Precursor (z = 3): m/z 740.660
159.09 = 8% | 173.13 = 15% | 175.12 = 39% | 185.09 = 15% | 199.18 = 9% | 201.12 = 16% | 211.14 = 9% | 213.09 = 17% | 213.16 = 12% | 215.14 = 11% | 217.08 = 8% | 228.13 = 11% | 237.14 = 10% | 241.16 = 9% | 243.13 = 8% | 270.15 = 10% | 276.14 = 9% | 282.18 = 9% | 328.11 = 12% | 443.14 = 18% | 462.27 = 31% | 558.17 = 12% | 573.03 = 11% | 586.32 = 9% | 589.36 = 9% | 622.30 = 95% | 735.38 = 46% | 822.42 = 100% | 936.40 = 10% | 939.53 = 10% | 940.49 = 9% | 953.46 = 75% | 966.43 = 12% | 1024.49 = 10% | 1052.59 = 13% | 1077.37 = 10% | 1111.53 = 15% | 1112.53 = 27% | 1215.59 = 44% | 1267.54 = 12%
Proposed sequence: DPDDDKFFQ(+0.98)SAMSIC(+57.02)SSLR (85%); or DPDDDKFFQSAMSIC(+57.02)SSLR isolated at M+1 (15%)
Deamidation and a 13C precursor both add about 1 Da.
Modifications: deamidation on Q9 and carbamidomethylation on C15
Chemical formula: C93H142N24O35S2
Share of listed intensity explained: 64%
Observed mass: 2218.958 Da
Fragment assignments, taking the likeliest candidate:
- 173.13: SI-CO internal
- 175.12: y1
- 185.09: a2
- 201.12: SI internal
- 213.09: b2
- 217.08: Q(+0.98)S internal
- 328.11: b3
- 443.14: b4
- 462.27: y4
- 558.17: b5
- 622.30: y5
- 735.38: y6
- 822.42: y7
- 953.46: y8
- 1024.49: y9
- 1111.53: y10

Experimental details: The sample material stems from Homo sapiens. The sample: material: colon mucosa biopsy (sigmoid); clinical group: ulcerative colitis (non-inflamed tissue); method: nanoLC C18, Q Exactive Plus, positive DDA, label-free. Proteolytic enzyme: trypsin. Ions fragmented via HCD.